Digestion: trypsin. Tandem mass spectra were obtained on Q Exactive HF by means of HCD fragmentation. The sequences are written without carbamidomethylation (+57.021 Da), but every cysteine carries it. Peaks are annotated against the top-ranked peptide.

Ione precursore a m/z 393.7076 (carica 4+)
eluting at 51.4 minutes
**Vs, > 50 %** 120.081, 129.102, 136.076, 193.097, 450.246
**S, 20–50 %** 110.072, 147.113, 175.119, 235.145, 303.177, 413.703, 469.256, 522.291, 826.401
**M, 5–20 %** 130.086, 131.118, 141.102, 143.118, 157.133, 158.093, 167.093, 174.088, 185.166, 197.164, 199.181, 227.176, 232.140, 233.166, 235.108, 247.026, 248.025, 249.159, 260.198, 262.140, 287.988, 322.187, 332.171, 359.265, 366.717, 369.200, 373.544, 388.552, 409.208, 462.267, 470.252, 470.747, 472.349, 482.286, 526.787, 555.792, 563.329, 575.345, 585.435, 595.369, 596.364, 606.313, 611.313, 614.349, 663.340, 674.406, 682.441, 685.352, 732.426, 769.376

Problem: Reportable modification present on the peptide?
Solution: No, nothing to report.

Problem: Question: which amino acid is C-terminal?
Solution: Arginine (R).

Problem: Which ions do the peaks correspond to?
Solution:
  136.076 imm(Y)
  193.097 a2+
  175.119 y1+
  110.072 imm(H)
  369.200 y3+
  595.369 y5+
  482.286 y4+
  158.093 y1-NH3+
  366.717 y6++
  611.313 y10-NH3++
  732.426 y6+
  555.792 y9++

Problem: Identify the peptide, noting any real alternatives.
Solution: GYIQTNYHLIGHR
ID confidence: 99%

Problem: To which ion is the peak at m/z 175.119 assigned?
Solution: Peak m/z 175.119 -> y1+: the last residue (R), charge 1+.

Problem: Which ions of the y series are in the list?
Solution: y1, y3, y4, y5, y6 and y9.